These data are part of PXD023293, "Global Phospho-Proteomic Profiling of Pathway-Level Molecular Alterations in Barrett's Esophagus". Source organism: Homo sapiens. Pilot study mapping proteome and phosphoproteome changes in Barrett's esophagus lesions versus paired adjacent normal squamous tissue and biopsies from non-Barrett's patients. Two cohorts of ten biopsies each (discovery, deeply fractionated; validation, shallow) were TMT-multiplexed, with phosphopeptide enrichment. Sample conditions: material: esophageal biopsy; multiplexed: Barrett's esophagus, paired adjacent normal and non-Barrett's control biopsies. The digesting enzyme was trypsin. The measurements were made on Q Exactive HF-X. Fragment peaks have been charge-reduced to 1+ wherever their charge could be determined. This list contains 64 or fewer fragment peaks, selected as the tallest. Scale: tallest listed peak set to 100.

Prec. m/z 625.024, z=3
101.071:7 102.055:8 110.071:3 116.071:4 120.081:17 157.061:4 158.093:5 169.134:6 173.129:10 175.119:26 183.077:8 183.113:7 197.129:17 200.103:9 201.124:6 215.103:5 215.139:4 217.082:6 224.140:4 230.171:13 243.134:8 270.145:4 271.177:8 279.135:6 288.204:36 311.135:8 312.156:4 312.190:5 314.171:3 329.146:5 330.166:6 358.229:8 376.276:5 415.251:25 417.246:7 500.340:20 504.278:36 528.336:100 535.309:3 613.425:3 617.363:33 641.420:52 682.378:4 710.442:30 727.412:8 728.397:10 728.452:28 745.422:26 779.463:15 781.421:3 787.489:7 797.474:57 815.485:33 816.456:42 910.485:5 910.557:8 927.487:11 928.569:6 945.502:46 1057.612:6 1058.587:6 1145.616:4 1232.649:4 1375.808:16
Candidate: [+229.1629]-QGLISSIEAQLSELR
Posterior probability: 99%
Competing matches: n/a
PTMs: a TMT 6/10/11-plex tag on the N-terminus; Formula: C78[13C]4H142N21[15N]O27; Monoisotopic mass: 1872.0519 Da; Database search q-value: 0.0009; Source protein: Keratin, type I cytoskeletal 13 (KRT13, P13646); Location: 364-378; Measured neutral mass: 1872.050 Da; Cleavage: one end was not made by the enzyme; Residues the ladder does not order: none
Fragment assignments:
101.071 7 immonium Q
102.055 8 immonium E
110.071 3 n/a
116.071 4 n/a
120.081 17 n/a
157.061 4 n/a
158.093 5 y1-NH3
169.134 6 n/a
173.129 10 IS-CO internal
175.119 26 y1
183.077 8 n/a
183.113 7 IS-H2O internal
197.129 17 n/a
200.103 9 AQ internal
201.124 6 IS internal
215.103 5 n/a
215.139 4 IE-CO internal
217.082 6 SE internal
224.140 4 n/a
230.171 13 whole tag
243.134 8 IE internal
270.145 4 n/a
271.177 8 y2-NH3
279.135 6 n/a
288.204 36 y2
311.135 8 EAQ-H2O internal
312.156 4 SIE-H2O internal
312.190 5 n/a
314.171 3 IEA internal
329.146 5 EAQ internal
330.166 6 SIE internal
358.229 8 b1
376.276 5 n/a
415.251 25 b2
417.246 7 y3
500.340 20 a3
504.278 36 y4
528.336 100 b3
535.309 3 n/a
613.425 3 a4
617.363 33 y5
641.420 52 b4
682.378 4 n/a
710.442 30 b5-H2O
727.412 8 y6-H2O
728.397 10 y6-NH3
728.452 28 b5
745.422 26 y6
779.463 15 n/a
781.421 3 n/a
787.489 7 a6
797.474 57 b6-H2O
815.485 33 b6
816.456 42 y7
910.485 5 n/a
910.557 8 b7-H2O
927.487 11 y8-H2O
928.569 6 b7
945.502 46 y8
1057.612 6 b8
1058.587 6 y9
1145.616 4 y10
1232.649 4 y11
1375.808 16 n/a